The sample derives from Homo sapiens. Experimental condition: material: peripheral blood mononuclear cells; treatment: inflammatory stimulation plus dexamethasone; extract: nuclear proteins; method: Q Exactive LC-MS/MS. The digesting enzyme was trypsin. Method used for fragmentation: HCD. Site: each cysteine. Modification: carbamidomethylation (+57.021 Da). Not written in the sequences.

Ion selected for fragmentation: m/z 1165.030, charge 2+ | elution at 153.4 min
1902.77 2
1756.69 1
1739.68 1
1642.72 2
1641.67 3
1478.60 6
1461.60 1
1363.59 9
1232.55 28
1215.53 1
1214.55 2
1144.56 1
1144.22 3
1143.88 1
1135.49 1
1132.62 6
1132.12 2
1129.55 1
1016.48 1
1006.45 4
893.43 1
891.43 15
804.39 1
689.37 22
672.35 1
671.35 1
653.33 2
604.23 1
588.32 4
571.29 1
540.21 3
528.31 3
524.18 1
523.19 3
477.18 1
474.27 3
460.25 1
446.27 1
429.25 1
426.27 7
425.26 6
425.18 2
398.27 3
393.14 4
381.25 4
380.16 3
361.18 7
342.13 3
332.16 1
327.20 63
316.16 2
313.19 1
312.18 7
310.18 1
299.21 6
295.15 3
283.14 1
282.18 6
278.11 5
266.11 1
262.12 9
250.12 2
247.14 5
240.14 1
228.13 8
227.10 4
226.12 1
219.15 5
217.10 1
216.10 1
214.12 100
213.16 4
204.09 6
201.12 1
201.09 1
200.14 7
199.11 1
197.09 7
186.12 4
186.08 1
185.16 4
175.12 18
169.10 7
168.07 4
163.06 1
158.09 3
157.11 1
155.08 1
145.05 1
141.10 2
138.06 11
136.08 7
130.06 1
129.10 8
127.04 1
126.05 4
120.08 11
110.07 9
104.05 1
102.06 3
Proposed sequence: VNIVFN(+0.98)YDMPEDSDTYLHR, 85% / VNIVFNYDMPEDSDTYLHR as its M+1 isotope, 10%
PTMs: deamidation on N6
Calculated monoisotopic mass: 2328.0369 Da
Cleavages seen: 17 of 18
Protein: ATP-dependent RNA helicase DDX39A (DDX39A, O00148)
Precursor neutral mass: 2328.045 Da
Fragment assignments, taking the likeliest candidate: 175.12 is y1 +R; 312.18 is y2 +H; 425.26 is y3 +L; 588.32 is y4 +Y; 689.37 is y5 +T; 804.39 is y6 +D; 891.43 is y7 +S; 1006.45 is y8 +D; 1135.49 is y9 +E; 1232.55 is y10 +P; 1363.59 is y11 +M; 1478.60 is y12 +D; 1641.67 is y13 +Y; 1756.69 is y14 +N(+0.98); 214.12 is b2 +VN; 327.20 is b3 +I; 426.27 is b4 +V; 157.11 is y1-18; 158.09 is y1-17; 295.15 is y2-17; 571.29 is y4-17; 671.35 is y5-18; 672.35 is y5-17; 1214.55 is y10-18; 1215.53 is y10-17; 1461.60 is y12-17; 1739.68 is y14-17; 197.09 is b2-17; 310.18 is b3-17; 186.12 is a2; 299.21 is a3; 398.27 is a4; 185.16 is internal IV-28; 199.11 is internal PE-28; 200.14 is internal NI-28; 213.16 is internal IV; 219.15 is internal VF-28; 227.10 is internal PE; 228.13 is internal NI; 247.14 is internal VF; 342.13 is internal PED; 474.27 is internal NIVF; 102.06 is imm. E; 104.05 is imm. M; 110.07 is imm. H; 120.08 is imm. F; 136.08 is imm. Y